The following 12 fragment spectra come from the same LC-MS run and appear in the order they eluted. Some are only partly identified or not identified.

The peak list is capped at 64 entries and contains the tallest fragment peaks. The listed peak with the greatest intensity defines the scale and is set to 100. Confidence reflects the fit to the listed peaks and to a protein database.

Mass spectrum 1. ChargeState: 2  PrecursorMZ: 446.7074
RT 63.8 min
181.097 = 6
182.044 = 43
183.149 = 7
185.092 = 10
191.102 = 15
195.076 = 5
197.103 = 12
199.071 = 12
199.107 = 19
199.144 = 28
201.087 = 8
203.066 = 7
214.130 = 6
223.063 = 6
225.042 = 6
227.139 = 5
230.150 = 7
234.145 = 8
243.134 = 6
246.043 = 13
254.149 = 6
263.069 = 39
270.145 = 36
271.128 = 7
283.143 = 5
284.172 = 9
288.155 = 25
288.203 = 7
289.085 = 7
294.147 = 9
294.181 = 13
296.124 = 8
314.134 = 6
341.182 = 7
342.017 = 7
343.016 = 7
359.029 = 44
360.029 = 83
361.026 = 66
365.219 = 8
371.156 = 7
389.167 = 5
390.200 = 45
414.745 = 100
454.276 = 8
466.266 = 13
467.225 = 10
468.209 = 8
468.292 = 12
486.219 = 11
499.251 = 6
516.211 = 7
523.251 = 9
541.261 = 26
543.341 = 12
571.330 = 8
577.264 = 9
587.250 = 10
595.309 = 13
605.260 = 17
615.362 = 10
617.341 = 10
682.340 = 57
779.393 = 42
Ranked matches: {"DM[Oxidation]LTGAPTA": 0.90}
Calculated monoisotopic mass: 891.4008 Da
Error: -0.6 ppm
Protein's organism: Chlorobaculum tepidum
Interpreted peaks:
191.102 y2
199.071 b2-CH4SO
263.069 b2
270.145 y3-H2O
288.155 y3
341.182 y4-H2O
499.251 y6-H2O
516.211 b5-H2O
541.261 b6-CH4SO
577.264 a6
587.250 b6-H2O
605.260 b6
Probable second peptide in the scan: IPSETAFK [z=2] - y2 294.181, y3 365.219, y4 466.266, y5 595.309, y6 682.340, y7 779.393

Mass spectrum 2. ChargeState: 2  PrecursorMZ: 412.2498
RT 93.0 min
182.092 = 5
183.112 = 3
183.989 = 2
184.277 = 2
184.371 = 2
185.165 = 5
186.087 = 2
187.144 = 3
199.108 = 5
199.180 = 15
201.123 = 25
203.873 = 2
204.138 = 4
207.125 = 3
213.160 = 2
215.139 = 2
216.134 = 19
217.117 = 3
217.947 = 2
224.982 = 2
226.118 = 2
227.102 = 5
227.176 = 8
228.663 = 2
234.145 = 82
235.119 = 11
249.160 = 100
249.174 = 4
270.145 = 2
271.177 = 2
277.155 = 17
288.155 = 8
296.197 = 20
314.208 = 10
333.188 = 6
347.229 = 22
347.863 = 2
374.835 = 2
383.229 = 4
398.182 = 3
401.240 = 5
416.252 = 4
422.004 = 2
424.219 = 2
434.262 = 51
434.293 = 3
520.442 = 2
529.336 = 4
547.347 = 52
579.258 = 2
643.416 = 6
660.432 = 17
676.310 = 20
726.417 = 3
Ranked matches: {"YLISISK": 0.99}
Calculated monoisotopic mass: 822.4851 Da
Error: -0.1 ppm
Protein's organism: Chlorobaculum tepidum
Interpreted peaks:
183.112 internal-IS-H2O
199.180 internal-LI-CO
201.123 internal-IS
216.134 y2-H2O
217.117 y2-NH3
227.176 internal-LI
234.145 y2
249.160 a2
270.145 internal-SIS-H2O
277.155 b2
288.155 internal-SIS
296.197 internal-LIS-H2O
314.208 internal-LIS
347.229 y3
401.240 internal-ISIS
416.252 y4-H2O
434.262 y4
529.336 y5-H2O
547.347 y5
660.432 y6

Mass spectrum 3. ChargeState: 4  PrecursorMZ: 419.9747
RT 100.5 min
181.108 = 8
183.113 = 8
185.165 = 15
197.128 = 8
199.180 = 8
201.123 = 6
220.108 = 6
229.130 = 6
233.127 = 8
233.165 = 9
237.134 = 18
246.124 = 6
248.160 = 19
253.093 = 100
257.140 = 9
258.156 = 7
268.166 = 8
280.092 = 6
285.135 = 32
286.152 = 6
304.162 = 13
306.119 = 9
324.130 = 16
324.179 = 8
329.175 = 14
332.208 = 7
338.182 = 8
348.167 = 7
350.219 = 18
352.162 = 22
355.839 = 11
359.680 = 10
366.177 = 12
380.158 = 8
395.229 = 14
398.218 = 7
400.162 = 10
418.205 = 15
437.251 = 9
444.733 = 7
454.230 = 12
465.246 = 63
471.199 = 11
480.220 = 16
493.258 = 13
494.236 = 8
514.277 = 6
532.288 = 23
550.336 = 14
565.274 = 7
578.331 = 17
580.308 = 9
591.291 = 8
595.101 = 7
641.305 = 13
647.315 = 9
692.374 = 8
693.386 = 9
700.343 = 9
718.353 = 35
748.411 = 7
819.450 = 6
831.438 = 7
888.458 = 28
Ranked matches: {"LVHDINPGLADHFTK": 0.99}
Calculated monoisotopic mass: 1675.8682 Da
Error: +0.9 ppm
Protein's organism: Chlorobaculum tepidum
Interpreted peaks:
185.165 a2
233.127 b4^2
248.160 y2
268.166 internal-PGL
324.130 internal-ADH
329.175 y9^3
332.208 b3-H2O
350.219 b3
352.162 internal-VHD
359.680 y6^2
366.177 internal-HDI
395.229 y3
400.162 internal-DHF
437.251 a4
444.733 y8^2
454.230 internal-PGLAD
465.246 b4
471.199 internal-ADHF
480.220 internal-HDIN
493.258 y9^2
514.277 y4-H2O
532.288 y4
550.336 a5
578.331 b5
591.291 internal-PGLADH
647.315 y5
692.374 b6
700.343 y6-H2O
718.353 y6
831.438 y7
888.458 y8

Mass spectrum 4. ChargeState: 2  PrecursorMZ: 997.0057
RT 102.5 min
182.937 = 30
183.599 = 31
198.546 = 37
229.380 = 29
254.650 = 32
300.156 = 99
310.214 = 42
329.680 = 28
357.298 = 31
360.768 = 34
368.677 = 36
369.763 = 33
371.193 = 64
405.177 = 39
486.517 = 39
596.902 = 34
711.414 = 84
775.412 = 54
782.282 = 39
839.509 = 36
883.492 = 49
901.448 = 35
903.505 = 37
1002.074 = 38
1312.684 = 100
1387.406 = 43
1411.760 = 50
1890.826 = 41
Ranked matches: {"ALDAFVDETQKPVTGM[Oxidation]VR": 0.60}
Interpreted peaks:
300.156 b3
371.193 b4
711.414 y7-CH4SO
775.412 y7
839.509 y8-CH4SO
901.448 b17-NH3^2
903.505 y8
1312.684 y12-CH4SO
1411.760 y13-CH4SO

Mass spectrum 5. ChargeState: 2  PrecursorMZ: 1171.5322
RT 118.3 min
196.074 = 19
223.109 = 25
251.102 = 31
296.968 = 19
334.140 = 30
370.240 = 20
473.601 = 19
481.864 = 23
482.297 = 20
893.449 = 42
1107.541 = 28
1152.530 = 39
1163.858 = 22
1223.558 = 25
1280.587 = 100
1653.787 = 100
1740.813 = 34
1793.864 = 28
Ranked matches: {"SYTSYSPLYGAGSDTAINMTSR": 0.90}
Calculated monoisotopic mass: 2341.0532 Da
Error: -1.4 ppm
Protein's organism: Chlorobaculum tepidum
Interpreted peaks:
223.109 a2
251.102 b2
334.140 b3-H2O
893.449 y8
1152.530 y11
1223.558 y12
1280.587 y13
1653.787 y16
1740.813 y17

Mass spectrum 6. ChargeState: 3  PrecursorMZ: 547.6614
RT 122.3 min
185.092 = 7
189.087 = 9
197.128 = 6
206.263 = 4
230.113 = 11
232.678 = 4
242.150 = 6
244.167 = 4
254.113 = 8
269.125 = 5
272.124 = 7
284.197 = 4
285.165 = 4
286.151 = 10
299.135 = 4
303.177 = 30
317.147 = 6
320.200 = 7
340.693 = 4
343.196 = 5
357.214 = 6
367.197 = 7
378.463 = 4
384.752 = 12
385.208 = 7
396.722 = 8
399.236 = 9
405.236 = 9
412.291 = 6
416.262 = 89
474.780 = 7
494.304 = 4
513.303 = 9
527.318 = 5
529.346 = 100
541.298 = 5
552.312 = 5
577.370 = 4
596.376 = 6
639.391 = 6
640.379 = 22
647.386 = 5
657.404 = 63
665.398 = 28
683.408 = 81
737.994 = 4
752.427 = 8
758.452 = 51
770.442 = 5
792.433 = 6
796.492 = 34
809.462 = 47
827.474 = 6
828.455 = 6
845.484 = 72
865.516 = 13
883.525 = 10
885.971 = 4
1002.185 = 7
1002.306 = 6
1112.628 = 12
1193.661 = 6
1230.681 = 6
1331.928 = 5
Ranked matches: {"LGLKPSSISTQILQR": 0.99}
Calculated monoisotopic mass: 1639.9621 Da
Error: +0.2 ppm
Protein's organism: Chlorobaculum tepidum
Interpreted peaks:
185.092 internal-PS
189.087 internal-ST
230.113 internal-TQ
242.150 internal-QI
254.113 internal-PSS-H2O
272.124 internal-PSS
284.197 b3
285.165 y2-H2O
286.151 y2-NH3
299.135 internal-STQ-H2O
303.177 y2
317.147 internal-STQ
343.196 internal-TQI
385.208 internal-PSSI
399.236 y3-NH3
412.291 b4
416.262 y3
529.346 y4
596.376 b6
640.379 y5-NH3
657.404 y5
665.398 b7-H2O
683.408 b7
758.452 y6
796.492 b8
827.474 y7-H2O
828.455 y7-NH3
845.484 y7
865.516 b9-H2O
883.525 b9
1112.628 b11

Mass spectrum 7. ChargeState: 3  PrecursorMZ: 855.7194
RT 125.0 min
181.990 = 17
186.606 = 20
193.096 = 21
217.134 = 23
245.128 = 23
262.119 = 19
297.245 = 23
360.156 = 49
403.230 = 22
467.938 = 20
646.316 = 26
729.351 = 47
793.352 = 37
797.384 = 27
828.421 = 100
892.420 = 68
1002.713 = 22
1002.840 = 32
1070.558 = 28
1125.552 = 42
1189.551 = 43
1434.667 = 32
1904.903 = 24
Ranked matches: {"GYKEEGTTTTPFDM[Oxidation]VVM[Oxidation]NELDR": 0.60}
Interpreted peaks:
193.096 a2
360.156 internal-PFD
403.230 y3
646.316 y5
729.351 y6-CH4SO
793.352 y6
828.421 y7-CH4SO
892.420 y7
1189.551 y10-CH4SO

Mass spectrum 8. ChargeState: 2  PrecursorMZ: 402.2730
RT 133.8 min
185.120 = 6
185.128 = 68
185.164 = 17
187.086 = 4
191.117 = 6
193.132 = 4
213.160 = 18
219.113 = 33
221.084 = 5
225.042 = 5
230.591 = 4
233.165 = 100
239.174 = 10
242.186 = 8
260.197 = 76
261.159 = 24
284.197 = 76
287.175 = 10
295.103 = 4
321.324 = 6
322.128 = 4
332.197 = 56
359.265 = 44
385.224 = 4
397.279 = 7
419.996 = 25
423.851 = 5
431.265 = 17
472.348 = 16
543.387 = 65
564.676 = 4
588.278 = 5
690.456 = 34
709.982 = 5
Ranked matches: {"LFAIVLK": 0.99}
Calculated monoisotopic mass: 802.5317 Da
Error: -0.3 ppm
Protein's organism: Chlorobaculum tepidum
Interpreted peaks:
185.128 internal-AI
185.164 internal-IV-CO
191.117 internal-FA-CO
213.160 internal-IV
219.113 internal-FA
233.165 a2
242.186 y2-H2O
260.197 y2
261.159 b2
284.197 internal-AIV
332.197 b3
359.265 y3
397.279 internal-AIVL
431.265 internal-FAIV
472.348 y4
543.387 y5
690.456 y6

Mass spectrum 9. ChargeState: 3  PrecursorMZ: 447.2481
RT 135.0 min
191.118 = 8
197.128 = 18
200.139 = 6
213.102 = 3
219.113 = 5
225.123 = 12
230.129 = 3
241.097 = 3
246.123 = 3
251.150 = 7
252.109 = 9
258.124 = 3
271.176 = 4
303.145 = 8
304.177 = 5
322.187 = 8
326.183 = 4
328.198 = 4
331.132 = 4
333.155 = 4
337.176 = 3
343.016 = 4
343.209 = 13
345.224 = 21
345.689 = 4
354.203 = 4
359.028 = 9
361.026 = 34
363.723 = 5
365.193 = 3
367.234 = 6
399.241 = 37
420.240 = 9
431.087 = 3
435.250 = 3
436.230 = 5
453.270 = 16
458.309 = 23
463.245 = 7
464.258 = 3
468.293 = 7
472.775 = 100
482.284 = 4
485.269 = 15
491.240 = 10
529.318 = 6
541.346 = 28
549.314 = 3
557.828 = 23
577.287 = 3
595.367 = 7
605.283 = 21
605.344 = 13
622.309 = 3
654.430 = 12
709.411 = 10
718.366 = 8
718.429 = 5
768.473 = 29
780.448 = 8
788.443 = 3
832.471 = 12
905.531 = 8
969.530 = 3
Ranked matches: {"WAIHNIM[Oxidation]LGLR": 0.99}
Calculated monoisotopic mass: 1338.7231 Da
Error: -0.4 ppm
Protein's organism: Chlorobaculum tepidum
Interpreted peaks:
230.129 a2
258.124 b2
271.176 y2-NH3
303.145 b5-NH3^2
322.187 internal-AIH
328.198 y3-NH3
345.224 y3
365.193 internal-IHN
436.230 internal-AIHN
453.270 y8-CH4SO^2
458.309 y4
485.269 y8^2
541.346 y5-CH4SO
605.283 b5-NH3
605.344 y5
622.309 b5
654.430 y6-CH4SO
718.366 b6-NH3
718.429 y6
768.473 y7-CH4SO
832.471 y7
905.531 y8-CH4SO
969.530 y8

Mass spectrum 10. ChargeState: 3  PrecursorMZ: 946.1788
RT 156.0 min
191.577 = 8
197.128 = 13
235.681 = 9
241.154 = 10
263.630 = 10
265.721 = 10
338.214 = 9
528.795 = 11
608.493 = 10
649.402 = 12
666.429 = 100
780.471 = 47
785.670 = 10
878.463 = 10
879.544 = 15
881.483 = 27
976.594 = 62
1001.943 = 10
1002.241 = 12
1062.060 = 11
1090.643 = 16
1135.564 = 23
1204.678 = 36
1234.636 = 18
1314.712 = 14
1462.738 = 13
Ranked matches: {"KYGITVTDQEVLDAVNNPVNPPAIIR": 0.90}
Calculated monoisotopic mass: 2835.5131 Da
Error: +0.5 ppm
Protein's organism: Chlorobaculum tepidum
Interpreted peaks:
197.128 internal-PV
649.402 y6-NH3
666.429 y6
780.471 y7
878.463 b8
879.544 y8
976.594 y9
1090.643 y10
1135.564 b10
1204.678 y11
1234.636 b11
1462.738 b13

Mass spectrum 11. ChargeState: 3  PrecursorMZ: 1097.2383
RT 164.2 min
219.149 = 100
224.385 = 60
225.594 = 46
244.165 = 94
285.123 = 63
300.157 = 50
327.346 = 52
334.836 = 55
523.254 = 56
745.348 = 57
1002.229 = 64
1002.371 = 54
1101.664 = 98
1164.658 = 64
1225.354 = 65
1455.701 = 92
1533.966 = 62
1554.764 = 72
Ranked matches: {"FVEAALSHIETEQVSIEMSSPTTAVLFKPK": 0.60}
Interpreted peaks:
219.149 a2
244.165 y2
300.157 internal-VEA
1101.664 y10
1455.701 b13
1554.764 b14

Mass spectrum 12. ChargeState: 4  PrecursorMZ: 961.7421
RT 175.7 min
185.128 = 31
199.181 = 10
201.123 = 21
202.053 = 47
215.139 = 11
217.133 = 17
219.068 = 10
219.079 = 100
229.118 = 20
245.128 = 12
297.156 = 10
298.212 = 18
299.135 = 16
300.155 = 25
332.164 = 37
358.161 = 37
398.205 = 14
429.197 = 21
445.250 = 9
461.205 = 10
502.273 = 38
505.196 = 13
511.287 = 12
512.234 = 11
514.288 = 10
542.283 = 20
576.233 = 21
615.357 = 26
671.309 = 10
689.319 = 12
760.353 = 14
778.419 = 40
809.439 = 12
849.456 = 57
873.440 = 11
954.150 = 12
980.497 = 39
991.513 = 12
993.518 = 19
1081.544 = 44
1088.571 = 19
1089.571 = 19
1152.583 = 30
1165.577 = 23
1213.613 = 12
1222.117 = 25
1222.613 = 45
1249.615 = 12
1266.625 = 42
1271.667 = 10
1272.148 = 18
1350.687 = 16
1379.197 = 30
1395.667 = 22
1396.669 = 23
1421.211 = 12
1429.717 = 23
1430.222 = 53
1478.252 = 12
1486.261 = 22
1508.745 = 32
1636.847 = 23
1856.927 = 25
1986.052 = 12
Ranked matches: {"AM[Oxidation]LEDIAILTGGTVISEEKGYKLENATMAYLGQAAR": 0.99}
Calculated monoisotopic mass: 3842.9434 Da
Error: -1.1 ppm
Protein's organism: Chlorobaculum tepidum
Interpreted peaks:
185.128 internal-IA
201.123 internal-TV
215.139 internal-LT
219.079 b2
229.118 internal-DI
298.212 internal-IAI
300.155 internal-DIA
332.164 b3
358.161 internal-LED
429.197 internal-EDIA
445.250 y4
461.205 b4
502.273 y5
505.196 internal-M[Oxidation]LED
512.234 b5-CH4SO
576.233 b5
615.357 y6
671.309 b6-H2O
689.319 b6
760.353 b7
778.419 y7
809.439 b8-CH4SO
849.456 y8
873.440 b8
980.497 y9
1081.544 y10
1152.583 y11
1165.577 y21^2
1213.613 y22-NH3^2
1222.117 y22^2
1222.613 y22^2+i
1266.625 y12
1350.687 y25^2
1379.197 y26^2
1395.667 y13
1396.669 y13+i
1421.211 y27-NH3^2
1429.717 y27^2
1430.222 y27^2+i
1486.261 y28^2
1508.745 y14
1636.847 y15
1856.927 y17

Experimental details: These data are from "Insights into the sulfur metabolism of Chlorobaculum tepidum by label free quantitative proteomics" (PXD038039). In terms of species, the sample is from Chlorobaculum tepidum TLS. Label-free proteomics of the green sulfur bacterium Chlorobaculum tepidum at different metabolic states: sulfur production (10 h), start (20 h) and end (40 h) of sulfur consumption after incubation. Whole cell lysates and purified extracellular sulfur globules were analysed. Cleaved with trypsin. Fragmentation technique: HCD.